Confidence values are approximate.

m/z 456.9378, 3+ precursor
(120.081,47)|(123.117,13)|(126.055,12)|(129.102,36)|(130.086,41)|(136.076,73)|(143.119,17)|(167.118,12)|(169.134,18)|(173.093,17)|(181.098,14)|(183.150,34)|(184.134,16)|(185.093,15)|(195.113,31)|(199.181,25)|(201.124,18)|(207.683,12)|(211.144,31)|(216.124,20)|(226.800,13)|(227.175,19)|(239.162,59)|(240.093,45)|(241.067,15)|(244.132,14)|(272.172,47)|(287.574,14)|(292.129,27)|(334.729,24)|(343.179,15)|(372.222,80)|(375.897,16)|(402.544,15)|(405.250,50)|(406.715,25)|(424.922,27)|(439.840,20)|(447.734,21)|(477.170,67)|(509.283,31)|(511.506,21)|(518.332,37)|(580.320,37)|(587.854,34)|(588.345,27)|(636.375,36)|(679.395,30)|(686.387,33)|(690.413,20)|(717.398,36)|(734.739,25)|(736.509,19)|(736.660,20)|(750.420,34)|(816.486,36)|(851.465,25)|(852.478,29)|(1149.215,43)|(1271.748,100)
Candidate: PPPLITAVAHPGAK
Confidence: 0.99
PTMs: none; Molecular formula: C64H105N17O16; Calculated mass: 1367.7925 Da; Precursor mass error: -0.7 ppm; Backbone bonds with an ion: 9 of 13; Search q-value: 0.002; Neutral mass: 1367.792 Da; Order not fixed by the main ion series: P3-L4, P11-K14
Marked peaks: 372.22 y4; 509.28 y5 +H; 580.32 y6 +A; 679.40 y7 +V; 750.42 y8 +A; 851.47 y9 +T; 587.85 y12 2+ +PLI; 1271.75 y13 +P; 636.38 y13 2+; 195.11 b2 +PP; 405.25 b4 +PL; 518.33 b5 +I; 690.41 b7 +TA; 129.10 y1-H2O; 130.09 y1-NH3; 201.12 y2-NH3; 167.12 a2

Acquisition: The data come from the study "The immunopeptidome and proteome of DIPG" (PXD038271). Organism(s): Homo sapiens. Protease treatment was omitted before the peptides were measured.